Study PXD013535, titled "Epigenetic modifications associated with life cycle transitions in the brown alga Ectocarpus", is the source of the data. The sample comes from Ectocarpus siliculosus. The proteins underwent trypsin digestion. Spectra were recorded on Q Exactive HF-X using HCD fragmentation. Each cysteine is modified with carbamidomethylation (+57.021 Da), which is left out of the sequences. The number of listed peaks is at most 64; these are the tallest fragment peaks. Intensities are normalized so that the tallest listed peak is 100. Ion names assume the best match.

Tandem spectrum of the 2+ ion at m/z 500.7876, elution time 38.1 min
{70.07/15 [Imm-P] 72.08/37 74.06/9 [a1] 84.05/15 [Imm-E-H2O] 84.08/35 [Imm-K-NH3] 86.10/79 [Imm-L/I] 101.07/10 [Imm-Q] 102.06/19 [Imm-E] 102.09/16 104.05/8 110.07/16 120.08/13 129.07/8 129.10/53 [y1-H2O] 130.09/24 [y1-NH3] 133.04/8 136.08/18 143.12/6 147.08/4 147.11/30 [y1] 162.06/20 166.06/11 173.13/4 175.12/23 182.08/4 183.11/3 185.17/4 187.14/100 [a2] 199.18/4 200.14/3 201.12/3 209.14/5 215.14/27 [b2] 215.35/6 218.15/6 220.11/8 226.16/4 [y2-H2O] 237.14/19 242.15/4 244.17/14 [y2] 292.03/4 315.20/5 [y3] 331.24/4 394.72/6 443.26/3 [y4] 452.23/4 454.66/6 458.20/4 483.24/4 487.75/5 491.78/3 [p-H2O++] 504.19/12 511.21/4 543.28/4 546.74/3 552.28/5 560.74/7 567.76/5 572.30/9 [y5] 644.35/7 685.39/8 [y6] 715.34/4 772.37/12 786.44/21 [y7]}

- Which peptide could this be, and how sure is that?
  1) TLTLEQAPK (0.99)

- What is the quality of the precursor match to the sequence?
  Theoretical m/z = 500.7873, thus error = +0.6 ppm.

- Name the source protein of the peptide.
  ubiquitinyl hydrolase 1 (Esi_0138_0059, D7FJX3), residues 650 to 658.